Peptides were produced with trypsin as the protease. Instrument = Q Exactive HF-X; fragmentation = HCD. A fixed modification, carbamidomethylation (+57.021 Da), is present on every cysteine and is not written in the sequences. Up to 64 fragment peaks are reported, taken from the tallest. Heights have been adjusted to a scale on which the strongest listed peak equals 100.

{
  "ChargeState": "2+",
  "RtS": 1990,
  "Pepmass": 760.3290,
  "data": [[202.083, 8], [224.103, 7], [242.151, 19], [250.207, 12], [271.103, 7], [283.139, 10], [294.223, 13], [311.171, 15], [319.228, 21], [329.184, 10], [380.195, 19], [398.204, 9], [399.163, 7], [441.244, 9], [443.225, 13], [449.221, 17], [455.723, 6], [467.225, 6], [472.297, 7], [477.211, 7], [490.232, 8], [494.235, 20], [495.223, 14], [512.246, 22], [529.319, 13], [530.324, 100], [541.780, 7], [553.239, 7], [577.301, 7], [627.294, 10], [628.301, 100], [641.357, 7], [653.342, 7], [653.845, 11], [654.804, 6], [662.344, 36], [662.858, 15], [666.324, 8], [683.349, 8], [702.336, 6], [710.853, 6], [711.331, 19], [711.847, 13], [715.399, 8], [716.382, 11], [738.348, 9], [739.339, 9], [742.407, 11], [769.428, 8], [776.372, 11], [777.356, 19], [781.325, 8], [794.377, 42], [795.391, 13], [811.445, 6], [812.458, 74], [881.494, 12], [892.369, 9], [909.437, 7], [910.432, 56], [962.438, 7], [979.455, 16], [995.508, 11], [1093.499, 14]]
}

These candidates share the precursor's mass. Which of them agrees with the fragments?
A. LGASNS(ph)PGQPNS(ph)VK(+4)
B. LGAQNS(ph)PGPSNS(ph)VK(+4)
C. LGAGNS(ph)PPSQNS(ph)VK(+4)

A fits best.

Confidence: 0.99
Labelled peaks: 250.207 y2 +VK(+4); 628.301 y5 +PNS(ph); 910.432 y8 +PGQ; 455.723 y8++; 242.151 b3 +LGA; 329.184 b4 +S; 443.225 b5 +N; 892.369 b9; 319.228 y3-H3PO4; 530.324 y5-H3PO4; 738.348 y6-H2O; 739.339 y6-NH3; 715.399 y7-H3PO4; 812.458 y8-H3PO4; 979.455 y9-H3PO4; 490.232 y9-H3PO4++; 1093.499 y10-H3PO4; 654.804 y13-H3PO4++; 311.171 b4-H2O; 512.246 b6-H3PO4; 666.324 b8-H3PO4; 794.377 b9-H3PO4; 711.331 precursor-H3PO4++; 202.083 SN internal; 283.139 PGQ internal; 380.195 PGQP internal; 494.235 PGQPN internal